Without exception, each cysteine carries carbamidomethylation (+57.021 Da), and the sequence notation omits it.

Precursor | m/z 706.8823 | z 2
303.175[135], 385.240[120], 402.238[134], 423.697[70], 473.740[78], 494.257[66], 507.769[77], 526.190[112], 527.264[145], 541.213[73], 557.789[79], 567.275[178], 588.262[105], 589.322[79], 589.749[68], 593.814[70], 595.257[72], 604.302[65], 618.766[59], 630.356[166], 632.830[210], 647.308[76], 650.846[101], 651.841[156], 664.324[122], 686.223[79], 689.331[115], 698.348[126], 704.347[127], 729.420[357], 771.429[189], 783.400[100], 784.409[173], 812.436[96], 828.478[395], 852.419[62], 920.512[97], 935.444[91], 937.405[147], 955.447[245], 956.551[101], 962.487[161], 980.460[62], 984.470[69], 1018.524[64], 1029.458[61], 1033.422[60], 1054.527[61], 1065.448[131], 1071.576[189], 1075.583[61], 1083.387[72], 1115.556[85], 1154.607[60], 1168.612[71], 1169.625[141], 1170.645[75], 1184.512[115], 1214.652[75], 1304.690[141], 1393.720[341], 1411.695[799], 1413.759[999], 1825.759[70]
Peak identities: 303.18 -> y2 +QR, 402.24 -> y3 +V, 630.36 -> y5 +EV, 729.42 -> y6 +V, 828.48 -> y7 +V, 956.55 -> y8 +Q, 1071.58 -> y9 +D, 1170.65 -> y10 +V, 1054.53 -> y9-NH3, 567.28 -> b5-H2O
Assignment: ELVDQVVEVVQR
Certainty: confident, 99%
Modifications: none
Molecular formula: C61H105N17O21
Theoretical neutral mass: 1411.7671 Da
Mass error: -12.1 ppm
Matched intensity: 20%
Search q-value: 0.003
Observed mass: 1411.750 Da

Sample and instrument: Cleavage enzyme: trypsin. Mass spectrometer: timsTOF Pro.